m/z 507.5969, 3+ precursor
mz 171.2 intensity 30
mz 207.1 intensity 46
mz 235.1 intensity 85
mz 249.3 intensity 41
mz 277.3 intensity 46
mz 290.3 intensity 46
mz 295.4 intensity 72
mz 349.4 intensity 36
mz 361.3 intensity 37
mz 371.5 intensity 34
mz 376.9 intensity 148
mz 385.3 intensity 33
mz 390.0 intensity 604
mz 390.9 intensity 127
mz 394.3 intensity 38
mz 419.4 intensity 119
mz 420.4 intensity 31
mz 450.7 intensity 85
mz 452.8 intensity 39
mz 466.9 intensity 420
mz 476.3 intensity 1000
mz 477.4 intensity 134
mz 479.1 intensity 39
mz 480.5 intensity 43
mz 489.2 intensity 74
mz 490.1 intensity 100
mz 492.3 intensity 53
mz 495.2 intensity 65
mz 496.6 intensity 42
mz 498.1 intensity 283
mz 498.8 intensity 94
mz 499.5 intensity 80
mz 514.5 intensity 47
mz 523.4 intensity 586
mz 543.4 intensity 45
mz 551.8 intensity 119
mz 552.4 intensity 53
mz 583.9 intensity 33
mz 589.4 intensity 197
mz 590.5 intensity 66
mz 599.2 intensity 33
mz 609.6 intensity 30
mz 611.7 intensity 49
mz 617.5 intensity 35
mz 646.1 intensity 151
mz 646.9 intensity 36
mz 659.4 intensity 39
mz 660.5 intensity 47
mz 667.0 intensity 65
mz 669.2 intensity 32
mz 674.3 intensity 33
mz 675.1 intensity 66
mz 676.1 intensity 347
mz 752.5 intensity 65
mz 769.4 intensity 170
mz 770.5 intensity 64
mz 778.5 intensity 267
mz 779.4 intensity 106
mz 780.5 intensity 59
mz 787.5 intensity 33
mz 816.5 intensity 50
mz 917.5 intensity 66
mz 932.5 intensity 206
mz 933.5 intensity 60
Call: GLEKDPEYLGMIR (0.99)
Molecular formula: C67H109N17O21S; Monoisotopic mass: 1519.7705 Da; Precursor mass error: -1.0 ppm; Precursor neutral mass: 1519.769 Da; Residues whose order the peaks leave open: G1-L2, E3-D5, P6-E7, I12-R13
Explained peaks:
171.2: b2
376.9: y6^2
385.3: b7^2
419.4: y3
420.4: y3 13C
466.9: b8^2
476.3: y4
477.4: y4 13C
490.1: y8^2
523.4: b9^2
543.4: b5
551.8: b10^2
589.4: y5
590.5: y5 13C
617.5: b11^2
676.1: y11^2
752.5: y6
769.4: b7
770.5: b7 13C
932.5: b8
933.5: b8 13C

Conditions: The study's record names Bathymodiolus thermophilus and Bathymodiolus azoricus. Sample conditions: material: gill tissue. Peptides were generated by digestion with trypsin. Fragment m/z values are accurate only to about 0.5.